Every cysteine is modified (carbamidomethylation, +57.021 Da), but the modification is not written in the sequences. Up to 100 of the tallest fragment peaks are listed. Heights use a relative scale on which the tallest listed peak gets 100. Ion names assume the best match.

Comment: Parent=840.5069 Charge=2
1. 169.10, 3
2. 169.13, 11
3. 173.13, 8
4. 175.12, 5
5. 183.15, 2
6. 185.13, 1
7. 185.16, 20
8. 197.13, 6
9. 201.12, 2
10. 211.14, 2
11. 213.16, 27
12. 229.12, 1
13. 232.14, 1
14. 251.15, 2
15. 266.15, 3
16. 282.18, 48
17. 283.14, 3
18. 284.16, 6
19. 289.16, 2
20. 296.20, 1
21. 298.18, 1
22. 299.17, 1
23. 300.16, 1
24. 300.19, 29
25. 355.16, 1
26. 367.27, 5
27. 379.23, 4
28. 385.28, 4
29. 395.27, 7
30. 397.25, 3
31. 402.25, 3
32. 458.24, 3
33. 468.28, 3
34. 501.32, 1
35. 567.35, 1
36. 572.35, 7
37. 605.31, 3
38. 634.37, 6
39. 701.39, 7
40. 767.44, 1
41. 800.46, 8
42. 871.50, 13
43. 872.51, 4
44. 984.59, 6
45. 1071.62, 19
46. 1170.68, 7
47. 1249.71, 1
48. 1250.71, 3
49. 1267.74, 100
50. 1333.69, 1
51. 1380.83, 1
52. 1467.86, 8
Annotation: y1+ +R = 175.12, y2+ +N = 289.16, y3+ +L = 402.25, y4+ +V = 501.32, y5+ +A = 572.35, y6+ +E = 701.39, y7+ +V = 800.46, y8+ +A = 871.50, y9+ +L = 984.59, y10+ +S = 1071.62, y11+ +V = 1170.68, y12+ +P = 1267.74, y12++ = 634.37, y13+ +I = 1380.83, y14+ +S = 1467.86, b2+ +LV = 213.16, b3+ +S = 300.19, y12-NH3+ = 1250.71, b3-H2O+ = 282.18, b4-H2O+ = 395.27, a2+ = 185.16, int PV-CO = 169.13, int SI-CO = 173.13, int IP-CO = 183.15, int LA = 185.13, int PV = 197.13, int SI = 201.12, int IP = 211.14, int VE = 229.12, int PVS-H2O = 266.15, int PVS = 284.16, int SIP = 298.18, int VSIP = 397.25, int PVSLA = 468.28, int PVSLAV = 567.35
Best hit: LVSIPVSLAVEAVLNR (almost certain)
PTMs: none; Precursor mass error: +0.6 ppm; Intensity explained: 90%; Bond coverage: 14 of 15; Protein's organism: Ruegeria pomeroyi; Neutral mass: 1678.999 Da; Order not shown by the fragments: L1-V2

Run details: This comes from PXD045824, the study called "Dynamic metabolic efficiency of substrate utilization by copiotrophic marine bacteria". The study covers Alteromonas macleodii and Ruegeria pomeroyi DSS-3. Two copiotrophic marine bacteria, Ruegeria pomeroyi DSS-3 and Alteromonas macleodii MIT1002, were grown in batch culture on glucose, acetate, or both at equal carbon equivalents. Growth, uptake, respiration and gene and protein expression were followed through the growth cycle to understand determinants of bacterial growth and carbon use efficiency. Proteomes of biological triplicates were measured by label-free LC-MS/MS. Conditions of this sample: strain: DSS-3; material: cells; medium: acetate. The proteins were cleaved with trypsin. Instrument: Orbitrap Fusion.